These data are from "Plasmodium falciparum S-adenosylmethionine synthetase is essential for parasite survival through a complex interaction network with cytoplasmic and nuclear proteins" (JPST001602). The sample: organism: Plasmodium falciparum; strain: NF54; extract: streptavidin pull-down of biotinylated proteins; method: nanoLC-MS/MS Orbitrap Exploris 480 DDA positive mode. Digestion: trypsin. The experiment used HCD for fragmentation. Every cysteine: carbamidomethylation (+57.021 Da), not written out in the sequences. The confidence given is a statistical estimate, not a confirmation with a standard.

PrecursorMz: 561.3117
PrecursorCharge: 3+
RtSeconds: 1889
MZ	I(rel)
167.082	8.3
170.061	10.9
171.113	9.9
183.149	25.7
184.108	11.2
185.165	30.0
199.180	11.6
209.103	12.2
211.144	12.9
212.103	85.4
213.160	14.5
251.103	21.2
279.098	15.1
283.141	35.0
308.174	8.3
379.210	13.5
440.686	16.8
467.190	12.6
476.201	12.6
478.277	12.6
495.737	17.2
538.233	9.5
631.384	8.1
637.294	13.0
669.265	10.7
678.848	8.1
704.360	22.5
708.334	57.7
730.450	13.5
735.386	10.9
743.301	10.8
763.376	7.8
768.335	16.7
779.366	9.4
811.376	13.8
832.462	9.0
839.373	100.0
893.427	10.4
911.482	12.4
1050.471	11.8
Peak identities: {"704.360": "y7", "832.462": "y8", "678.848": "y12++", "735.386": "y13++", "213.160": "b2", "185.165": "a2"}
Possible sequences:
#1 VLLFDYVKPSSQGTK (90%)
Modified residues: none | Molecular formula: C78H124N18O23 | Monoisotopic mass: 1680.9087 Da | Precursor mass error: +2.7 ppm | Intensity explained: 13% | Backbone bonds with an ion: 4 of 14 | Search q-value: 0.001 | Order not shown by the fragments: V1-L2, F4-V7, P9-K15